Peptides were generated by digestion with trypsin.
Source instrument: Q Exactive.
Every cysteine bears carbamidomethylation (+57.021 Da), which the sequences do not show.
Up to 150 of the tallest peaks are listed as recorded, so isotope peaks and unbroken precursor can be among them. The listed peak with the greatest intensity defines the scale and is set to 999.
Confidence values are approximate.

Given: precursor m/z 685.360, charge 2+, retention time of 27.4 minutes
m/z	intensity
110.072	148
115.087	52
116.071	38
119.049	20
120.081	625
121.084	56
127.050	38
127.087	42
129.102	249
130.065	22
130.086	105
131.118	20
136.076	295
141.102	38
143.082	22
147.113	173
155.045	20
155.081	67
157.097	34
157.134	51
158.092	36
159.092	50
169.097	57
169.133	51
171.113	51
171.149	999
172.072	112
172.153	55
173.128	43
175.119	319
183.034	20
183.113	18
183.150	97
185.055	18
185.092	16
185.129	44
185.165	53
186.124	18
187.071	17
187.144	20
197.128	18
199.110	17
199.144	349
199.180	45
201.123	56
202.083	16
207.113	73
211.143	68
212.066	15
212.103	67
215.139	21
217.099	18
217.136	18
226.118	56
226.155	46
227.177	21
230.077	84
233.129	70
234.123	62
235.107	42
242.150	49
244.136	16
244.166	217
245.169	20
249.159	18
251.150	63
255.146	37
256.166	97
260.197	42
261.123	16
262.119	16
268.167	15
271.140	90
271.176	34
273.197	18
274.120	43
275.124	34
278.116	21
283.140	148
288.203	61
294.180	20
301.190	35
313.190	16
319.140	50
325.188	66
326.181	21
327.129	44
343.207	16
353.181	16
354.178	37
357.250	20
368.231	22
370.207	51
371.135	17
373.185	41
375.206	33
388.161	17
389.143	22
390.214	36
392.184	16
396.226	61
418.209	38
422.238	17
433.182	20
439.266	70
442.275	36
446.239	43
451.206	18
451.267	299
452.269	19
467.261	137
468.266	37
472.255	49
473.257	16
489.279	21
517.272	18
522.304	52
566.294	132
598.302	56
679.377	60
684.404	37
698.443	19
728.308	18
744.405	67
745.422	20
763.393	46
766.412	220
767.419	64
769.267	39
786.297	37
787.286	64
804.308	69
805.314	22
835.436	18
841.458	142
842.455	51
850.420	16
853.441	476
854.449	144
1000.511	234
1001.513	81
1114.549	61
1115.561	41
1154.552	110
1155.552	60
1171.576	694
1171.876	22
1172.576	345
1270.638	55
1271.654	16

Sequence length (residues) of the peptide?
12 amino acid residues.

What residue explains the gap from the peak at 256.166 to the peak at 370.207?
The residue mass of asparagine (N) is 114.043, which matches the gap of 114.041.

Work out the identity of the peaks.
- 175.119: y1 +R
- 288.203: y2 +L
- 451.267: y3 +Y
- 566.294: y4 +D
- 679.377: y5 +L
- 766.412: y6 +S
- 853.441: y7 +S
- 1000.511: y8 +F
- 1114.549: y9 +N
- 1171.576: y10 +G
- 1270.638: y11 +V
- 199.144: b2 +VV
- 256.166: b3 +G
- 370.207: b4 +N
- 517.272: b5 +F
- 158.092: y1-NH3
- 271.176: y2-NH3
- 835.436: y7-H2O
- 1154.552: y10-NH3
- 353.181: b4-NH3
- 171.149: a2
- 129.102: internal VG-CO
- 157.097: internal VG
- 172.072: internal GN
- 173.128: internal SL-CO
- 183.113: internal SL-H2O
- 201.123: internal SL
- 207.113: internal FS-CO
- 217.099: internal FS-H2O
- 234.123: internal NF-CO
- 235.107: internal FS
- 262.119: internal NF
- 271.140: internal VGN
- 319.140: internal GNF
- 392.184: internal LDY
- 418.209: internal VGNF
- 120.081: imm F
- 136.076: imm Y
- 121.084: imm F isotope
- 172.153: a2 isotope
- 452.269: y3 isotope
- 767.419: y6 isotope
- 854.449: y7 isotope
- 1001.513: y8 isotope
- 1115.561: y9 isotope
- 1155.552: y10-NH3 isotope
- 1172.576: y10 isotope

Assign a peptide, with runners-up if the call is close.
VVGNFSSLDYLR (0.99)

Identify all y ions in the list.
y1, y2, y3, y4, y5, y6, y7, y8, y9, y10 and y11.

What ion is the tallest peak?
The m/z 171.149 peak is a2, meaning the first 2 residues (VV), charge 1+, minus CO.

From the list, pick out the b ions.
b2, b3, b4 and b5.

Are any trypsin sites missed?
None present.